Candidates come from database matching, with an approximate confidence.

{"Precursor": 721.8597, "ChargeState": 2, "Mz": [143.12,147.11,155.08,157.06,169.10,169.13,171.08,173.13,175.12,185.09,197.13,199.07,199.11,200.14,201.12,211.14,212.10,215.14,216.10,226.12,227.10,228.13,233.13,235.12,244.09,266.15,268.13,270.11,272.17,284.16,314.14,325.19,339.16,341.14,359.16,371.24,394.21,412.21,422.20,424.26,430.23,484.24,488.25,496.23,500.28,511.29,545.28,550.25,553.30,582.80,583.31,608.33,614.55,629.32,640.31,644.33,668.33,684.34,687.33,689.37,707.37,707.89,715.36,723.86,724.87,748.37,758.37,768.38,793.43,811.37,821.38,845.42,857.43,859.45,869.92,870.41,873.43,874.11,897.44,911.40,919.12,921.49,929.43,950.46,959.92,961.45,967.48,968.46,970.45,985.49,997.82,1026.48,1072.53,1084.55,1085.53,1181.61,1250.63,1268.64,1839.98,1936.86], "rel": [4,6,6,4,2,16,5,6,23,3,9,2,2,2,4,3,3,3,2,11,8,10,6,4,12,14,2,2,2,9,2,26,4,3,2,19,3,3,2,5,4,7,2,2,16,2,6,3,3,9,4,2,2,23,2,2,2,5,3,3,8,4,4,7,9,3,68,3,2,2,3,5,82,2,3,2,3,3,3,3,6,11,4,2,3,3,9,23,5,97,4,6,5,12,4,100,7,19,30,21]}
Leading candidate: SSSPVQVEEEPVR
Probability: 99%
Modifications: none
Formula: C60H99N17O24
Theoretical neutral mass: 1441.7049 Da
Precursor error: -0.0 ppm
Share of listed intensity explained: 69%
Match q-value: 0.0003
Organism: Homo sapiens
Precursor neutral mass: 1441.705 Da
Order taken from the database: P11-V12
Fragment assignments: 157.06 [b2-H2O+], 169.13 [PV-CO internal], 175.12 [y1+], 185.09 [SP internal], 197.13 [PV internal], 199.11 [EP-CO internal], 200.14 [VQ-CO internal], 227.10 [EP internal], 228.13 [VQ internal], 244.09 [b3-H2O+], 266.15 [SPV-H2O internal], 284.16 [SPV internal], 325.19 [PVQ internal], 341.14 [b4-H2O+], 359.16 [b4+], 371.24 [y3+], 412.21 [SPVQ internal], 424.26 [PVQV internal], 484.24 [y8-H2O++], 500.28 [y4+], 553.30 [PVQVE internal], 582.80 [y10-NH3++], 629.32 [y5+], 668.33 [b7-NH3+], 758.37 [y6+], 857.43 [y7+], 967.48 [y8-H2O+], 968.46 [y8-NH3+], 985.49 [y8+], 1084.55 [y9+], 1181.61 [y10+], 1250.63 [y11-H2O+], 1268.64 [y11+]

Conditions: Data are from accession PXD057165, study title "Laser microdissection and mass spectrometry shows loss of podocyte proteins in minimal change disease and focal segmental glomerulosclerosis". Organism: Homo sapiens. Sample conditions: material: kidney glomeruli (laser-microdissected, FFPE biopsy); clinical group: membranous nephropathy. Digestion protease: trypsin. Analysis was carried out on Q Exactive.